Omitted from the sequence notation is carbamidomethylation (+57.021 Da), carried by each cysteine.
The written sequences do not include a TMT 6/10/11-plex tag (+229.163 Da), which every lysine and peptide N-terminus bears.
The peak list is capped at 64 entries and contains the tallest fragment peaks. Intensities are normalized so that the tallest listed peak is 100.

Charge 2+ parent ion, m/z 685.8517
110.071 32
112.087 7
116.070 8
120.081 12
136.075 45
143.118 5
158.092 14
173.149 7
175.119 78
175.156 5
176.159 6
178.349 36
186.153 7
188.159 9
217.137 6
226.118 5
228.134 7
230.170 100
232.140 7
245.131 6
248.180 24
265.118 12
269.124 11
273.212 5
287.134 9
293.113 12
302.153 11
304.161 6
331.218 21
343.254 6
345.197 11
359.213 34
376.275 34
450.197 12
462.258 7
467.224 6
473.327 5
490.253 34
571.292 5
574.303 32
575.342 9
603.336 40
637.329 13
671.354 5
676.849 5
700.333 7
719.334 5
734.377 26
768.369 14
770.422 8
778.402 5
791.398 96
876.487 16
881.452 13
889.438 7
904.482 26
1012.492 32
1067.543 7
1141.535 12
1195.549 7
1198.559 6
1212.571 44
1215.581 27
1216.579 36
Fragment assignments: {"y(1)": 175.119, "y(2)": 304.161, "y(3)": 467.224, "y(5)": 637.329, "y(6)": 768.369, "y(7)": 881.452, "y(8)": 1012.492, "b(1)": 359.213, "b(2)": 490.253, "b(3)": 603.336, "b(4)": 734.377, "b(5)": 791.398, "b(6)": 904.482, "b(7)": 1067.543, "y(1)-NH3": 158.092, "y(2)-NH3": 287.134, "y(3)-NH3": 450.197, "a(1)": 331.218, "a(2)": 462.258, "a(3)": 575.342, "a(6)": 876.487, "parent-H2O++": 676.849, "internal ML-CO": 217.137, "internal ML": 245.131, "internal YE-CO": 265.118, "internal YE": 293.113, "internal LMG": 302.153, "immonium R-NH3": 112.087, "immonium Y": 136.075, "intact tag": 230.170}
Peptide candidates: {"EMLMGIYER": "99%"}
Molecular formula: C57[13C]4H100N13[15N]O17S2
Monoisotopic mass: 1369.6937 Da
Matched intensity: 61%
Backbone bonds with an ion: 8 of 8
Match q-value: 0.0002
Source protein: IQ motif and SEC7 domain-containing protein 1 (IQSEC1, Q6DN90)
Protein positions: 698-706
Organism: Homo sapiens

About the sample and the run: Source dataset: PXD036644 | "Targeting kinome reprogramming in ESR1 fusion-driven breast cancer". Species in the dataset: Homo sapiens and Mus musculus. The study profiles proteome, phosphoproteome and enriched kinome of estrogen receptor-positive breast cancer patient-derived xenograft tumors, including ESR1 fusion-driven models, to find kinase reprogramming that could be targeted. Tumors were compared in multiplexed TMT experiments with deep fractionation and by targeted kinobead assays. Sample conditions: material: patient-derived xenograft tumor; clinical group: ER-positive breast cancer; fraction: 04. The sample was digested using trypsin. Precursors were fragmented using HCD; instrument: LTQ Orbitrap.